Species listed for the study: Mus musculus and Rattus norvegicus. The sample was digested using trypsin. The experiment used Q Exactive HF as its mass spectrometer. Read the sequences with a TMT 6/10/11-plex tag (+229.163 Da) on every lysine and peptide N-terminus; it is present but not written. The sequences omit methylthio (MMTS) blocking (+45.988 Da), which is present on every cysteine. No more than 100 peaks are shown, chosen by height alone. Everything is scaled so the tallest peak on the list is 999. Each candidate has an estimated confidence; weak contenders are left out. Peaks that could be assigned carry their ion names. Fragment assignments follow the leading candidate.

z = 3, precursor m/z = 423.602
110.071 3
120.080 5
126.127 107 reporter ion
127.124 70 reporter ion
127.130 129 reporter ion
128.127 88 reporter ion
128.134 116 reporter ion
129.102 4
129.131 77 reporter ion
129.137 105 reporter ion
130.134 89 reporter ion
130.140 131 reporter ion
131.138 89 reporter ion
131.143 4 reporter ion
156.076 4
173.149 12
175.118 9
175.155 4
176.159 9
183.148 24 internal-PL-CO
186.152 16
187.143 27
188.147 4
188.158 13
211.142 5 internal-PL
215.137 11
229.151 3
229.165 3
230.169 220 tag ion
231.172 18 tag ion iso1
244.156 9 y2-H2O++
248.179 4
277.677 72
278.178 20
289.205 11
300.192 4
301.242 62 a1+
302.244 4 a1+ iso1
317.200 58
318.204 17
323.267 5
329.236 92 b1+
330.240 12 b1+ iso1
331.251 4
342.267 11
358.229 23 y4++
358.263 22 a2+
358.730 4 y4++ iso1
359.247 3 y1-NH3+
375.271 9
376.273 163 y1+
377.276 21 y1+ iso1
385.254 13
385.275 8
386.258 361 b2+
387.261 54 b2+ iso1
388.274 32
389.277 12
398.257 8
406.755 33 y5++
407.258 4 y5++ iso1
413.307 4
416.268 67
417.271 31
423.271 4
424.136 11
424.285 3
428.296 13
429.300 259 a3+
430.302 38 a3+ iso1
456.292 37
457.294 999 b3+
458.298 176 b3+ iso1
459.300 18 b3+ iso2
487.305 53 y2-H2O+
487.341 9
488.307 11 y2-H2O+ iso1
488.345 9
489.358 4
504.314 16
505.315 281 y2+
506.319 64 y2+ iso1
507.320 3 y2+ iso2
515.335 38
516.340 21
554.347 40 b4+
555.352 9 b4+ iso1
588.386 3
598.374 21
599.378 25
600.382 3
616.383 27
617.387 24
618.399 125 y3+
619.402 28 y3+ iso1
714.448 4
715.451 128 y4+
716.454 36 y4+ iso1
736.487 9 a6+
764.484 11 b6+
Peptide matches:
* VGAPPLEK (confidence 99%)
Chemical formula: C53[13C]8H103N11[15N]2O15
Intensity explained: 85%
From protein: Trifunctional enzyme subunit beta, mitochondrial (Hadhb, Q60587)
Position in protein: 410-417
Organism: Rattus norvegicus
Measured neutral mass: 1267.784 Da
Order taken from the database: none